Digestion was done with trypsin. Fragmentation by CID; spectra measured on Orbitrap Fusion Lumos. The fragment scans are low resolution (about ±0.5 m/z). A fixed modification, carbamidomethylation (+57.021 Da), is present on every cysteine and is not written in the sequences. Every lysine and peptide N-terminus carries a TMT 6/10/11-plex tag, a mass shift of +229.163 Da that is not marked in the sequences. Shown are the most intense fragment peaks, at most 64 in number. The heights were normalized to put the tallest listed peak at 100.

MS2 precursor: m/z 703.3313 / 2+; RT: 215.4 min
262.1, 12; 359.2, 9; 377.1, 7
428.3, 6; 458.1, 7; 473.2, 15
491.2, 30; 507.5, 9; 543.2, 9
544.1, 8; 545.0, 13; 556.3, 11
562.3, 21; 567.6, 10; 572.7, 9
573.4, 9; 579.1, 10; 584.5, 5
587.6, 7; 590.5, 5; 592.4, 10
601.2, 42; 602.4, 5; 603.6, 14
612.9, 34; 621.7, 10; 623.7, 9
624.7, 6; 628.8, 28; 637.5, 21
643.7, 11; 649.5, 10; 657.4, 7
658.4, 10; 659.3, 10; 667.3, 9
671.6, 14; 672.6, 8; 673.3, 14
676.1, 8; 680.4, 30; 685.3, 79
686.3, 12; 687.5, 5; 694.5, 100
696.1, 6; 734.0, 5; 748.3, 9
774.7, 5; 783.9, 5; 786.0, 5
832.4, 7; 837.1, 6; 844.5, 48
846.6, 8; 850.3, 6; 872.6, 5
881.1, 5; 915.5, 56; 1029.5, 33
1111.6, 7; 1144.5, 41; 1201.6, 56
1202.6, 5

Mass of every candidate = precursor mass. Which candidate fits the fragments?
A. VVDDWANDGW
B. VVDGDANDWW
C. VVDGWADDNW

A. Matched b and y fragment ions: 13 for A, 4 for B and 4 for C.

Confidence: 99%
Labelled peaks: 262.1 -> y2, 359.2 -> y3-H2O, 377.1 -> y3, 428.3 -> b2, 473.2 -> y4-H2O, 491.2 -> y4, 543.2 -> b3, 562.3 -> y5, 658.4 -> b4, 694.5 -> p-H2O++, 748.3 -> y6, 844.5 -> b5, 915.5 -> b6, 1029.5 -> b7, 1144.5 -> b8, 1201.6 -> b9, 1202.6 -> b9 13C